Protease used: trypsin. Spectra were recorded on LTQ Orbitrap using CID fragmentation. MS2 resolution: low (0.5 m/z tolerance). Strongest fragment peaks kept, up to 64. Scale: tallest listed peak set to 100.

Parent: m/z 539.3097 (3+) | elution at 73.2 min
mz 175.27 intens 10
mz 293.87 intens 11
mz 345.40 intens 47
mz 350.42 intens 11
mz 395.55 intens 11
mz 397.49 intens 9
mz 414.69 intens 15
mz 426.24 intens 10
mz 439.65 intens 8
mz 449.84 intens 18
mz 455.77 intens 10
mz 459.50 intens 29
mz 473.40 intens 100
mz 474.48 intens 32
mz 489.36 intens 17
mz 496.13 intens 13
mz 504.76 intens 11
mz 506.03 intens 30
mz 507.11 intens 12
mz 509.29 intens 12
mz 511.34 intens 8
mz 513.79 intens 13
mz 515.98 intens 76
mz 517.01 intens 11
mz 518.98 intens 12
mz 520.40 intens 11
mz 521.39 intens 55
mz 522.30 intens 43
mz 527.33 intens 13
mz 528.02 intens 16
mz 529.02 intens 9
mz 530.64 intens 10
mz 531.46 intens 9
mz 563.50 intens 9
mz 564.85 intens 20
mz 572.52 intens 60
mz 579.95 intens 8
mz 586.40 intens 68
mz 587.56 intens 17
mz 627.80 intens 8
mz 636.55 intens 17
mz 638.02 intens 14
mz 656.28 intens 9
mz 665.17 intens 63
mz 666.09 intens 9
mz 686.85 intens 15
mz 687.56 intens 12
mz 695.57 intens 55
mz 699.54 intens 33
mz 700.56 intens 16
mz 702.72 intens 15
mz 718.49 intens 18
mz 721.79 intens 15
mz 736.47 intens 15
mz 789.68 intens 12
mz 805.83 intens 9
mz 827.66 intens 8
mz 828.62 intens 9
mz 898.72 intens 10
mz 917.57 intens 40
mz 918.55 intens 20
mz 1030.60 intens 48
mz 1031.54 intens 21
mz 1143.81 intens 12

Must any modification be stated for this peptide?
Negative.

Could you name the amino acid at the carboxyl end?
R, arginine.

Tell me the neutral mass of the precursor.
The value is 1614.907 Da, the product of (m/z − 1.00728) and 3.

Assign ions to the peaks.
175.27: y1
293.87: y5^2
345.40: y3
350.42: y6^2
395.55: b7^2
414.69: y7^2
449.84: y8^2
459.50: b8^2
473.40: y4
474.48: y4 M+1
489.36: b4
513.79: y9^2
515.98: b9^2
563.50: b10-H2O^2
572.52: b10^2
586.40: y5
587.56: y5 M+1
636.55: b11^2
638.02: y11^2
665.17: b12^2
695.57: y12^2
699.54: y6
700.56: y6 M+1
718.49: b6
721.79: b13^2
827.66: y7
898.72: y8
917.57: b8
918.55: b8 M+1
1030.60: b9
1031.54: b9 M+1
1143.81: b10

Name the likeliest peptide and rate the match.
LLDFTQAQLLQGLR 99%

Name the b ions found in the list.
b4, b6, b7, b8, b9, b10, b11, b12 and b13.

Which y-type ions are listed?
y1, y3, y4, y5, y6, y7, y8, y9, y11 and y12.

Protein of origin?
Neuroblastoma amplified sequence (Nbas, E9Q411), residues 1624 to 1637.

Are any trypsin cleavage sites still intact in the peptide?
No missed sites.